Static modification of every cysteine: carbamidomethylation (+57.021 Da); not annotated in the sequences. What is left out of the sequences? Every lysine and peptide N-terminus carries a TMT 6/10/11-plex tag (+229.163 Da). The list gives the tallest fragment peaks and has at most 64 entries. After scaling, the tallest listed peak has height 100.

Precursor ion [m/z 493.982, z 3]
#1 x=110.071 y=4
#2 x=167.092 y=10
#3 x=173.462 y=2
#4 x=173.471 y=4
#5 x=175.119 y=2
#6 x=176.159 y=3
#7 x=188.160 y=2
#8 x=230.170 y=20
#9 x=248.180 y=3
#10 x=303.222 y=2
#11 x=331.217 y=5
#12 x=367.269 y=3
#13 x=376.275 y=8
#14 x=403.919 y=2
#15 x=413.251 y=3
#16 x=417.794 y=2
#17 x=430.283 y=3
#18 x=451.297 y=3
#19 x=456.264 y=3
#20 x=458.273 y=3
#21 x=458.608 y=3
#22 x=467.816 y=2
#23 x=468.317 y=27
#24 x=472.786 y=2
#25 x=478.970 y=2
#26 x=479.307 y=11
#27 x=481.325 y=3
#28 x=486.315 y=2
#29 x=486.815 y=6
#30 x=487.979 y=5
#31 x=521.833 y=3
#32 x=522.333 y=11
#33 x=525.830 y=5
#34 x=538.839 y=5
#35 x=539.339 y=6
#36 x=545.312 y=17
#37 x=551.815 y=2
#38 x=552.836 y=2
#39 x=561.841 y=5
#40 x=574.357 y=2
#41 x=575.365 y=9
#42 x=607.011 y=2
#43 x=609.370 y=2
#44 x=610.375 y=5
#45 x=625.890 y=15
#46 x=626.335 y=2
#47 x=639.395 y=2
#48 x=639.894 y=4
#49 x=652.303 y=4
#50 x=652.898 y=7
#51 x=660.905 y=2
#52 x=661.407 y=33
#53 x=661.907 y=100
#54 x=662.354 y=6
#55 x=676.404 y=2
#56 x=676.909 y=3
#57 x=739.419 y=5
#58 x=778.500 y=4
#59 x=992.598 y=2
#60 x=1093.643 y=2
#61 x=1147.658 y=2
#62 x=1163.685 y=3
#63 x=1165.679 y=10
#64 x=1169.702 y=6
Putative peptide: TVDTTKK - 0.99
Intensity explained: 25% | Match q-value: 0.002 | Protein match: Glucanase (CTHT_0031000, G0S477) | Species: Chaetomium thermophilum | Specificity: one end was not made by the enzyme | Stretches of unproven order: none
Ion assignments: y4²⁺ at 468.32, intact tag at 230.17, b3 at 545.31, y6²⁺ at 575.37, y1 at 376.28, p-H2O³⁺ at 487.98, b1 at 331.22, y5²⁺ at 525.83, y2²⁺ at 367.27, b2 at 430.28, b6²⁺ at 552.84, a1 at 303.22, y3²⁺ at 417.79

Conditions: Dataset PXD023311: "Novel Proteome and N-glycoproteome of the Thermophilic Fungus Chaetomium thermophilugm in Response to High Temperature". Sample from Thermochaetoides thermophila. Sample details: strain: CGMCC 3.17990; material: mycelium; medium: CCM medium; time: 3 days growth; temperature: 30, 50 and 55 °C mixed in one TMT set; fraction: 11. Proteolysis: trypsin. MS2 spectra: HCD, acquired on Q Exactive Plus.